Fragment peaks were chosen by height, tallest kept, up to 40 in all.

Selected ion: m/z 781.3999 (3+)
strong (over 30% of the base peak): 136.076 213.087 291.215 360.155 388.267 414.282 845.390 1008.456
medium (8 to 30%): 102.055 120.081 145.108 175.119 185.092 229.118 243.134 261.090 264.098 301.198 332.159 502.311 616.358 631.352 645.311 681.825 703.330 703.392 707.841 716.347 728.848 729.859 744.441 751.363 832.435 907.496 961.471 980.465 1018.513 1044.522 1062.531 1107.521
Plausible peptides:
- (itraq4)-GVIW(ox)SEETLMEYLENPK(itraq4) (high)
Modifications: an iTRAQ 4-plex tag on the N-terminus, oxidation on W4 and an iTRAQ 4-plex tag on K17
Formula: C100[13C]6H164N22[15N]2O33S
Calculated monoisotopic mass: 2341.1755 Da
Error: +1.0 ppm
Matched intensity: 47%
Bond coverage: 13 of 16
Taxon: Mus musculus
Precursor neutral mass: 2341.178 Da
Order not shown by the fragments: G1-V2, L9-E11
Peak identities:
immonium E 102.055
immonium Y 136.076
whole tag 145.108
internal-LE 243.134
internal-ME 261.090
y1 291.215
b2 301.198
y2 388.267
b3 414.282
y3 502.311
b4 616.358
y4 631.352
b5 703.392
y5 744.441
b6 832.435
y6 907.496
b7 961.471
y7-H2O 1018.513
b8-H2O 1044.522
b8 1062.531

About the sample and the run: The sample was obtained from Mus musculus. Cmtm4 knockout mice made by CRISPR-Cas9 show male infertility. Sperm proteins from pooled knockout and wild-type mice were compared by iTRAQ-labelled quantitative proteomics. Sample details: material: sperm; itraq mix: Cmtm4 knockout and wild type. Cleavage enzyme: trypsin. For these measurements the instrument was Q Exactive.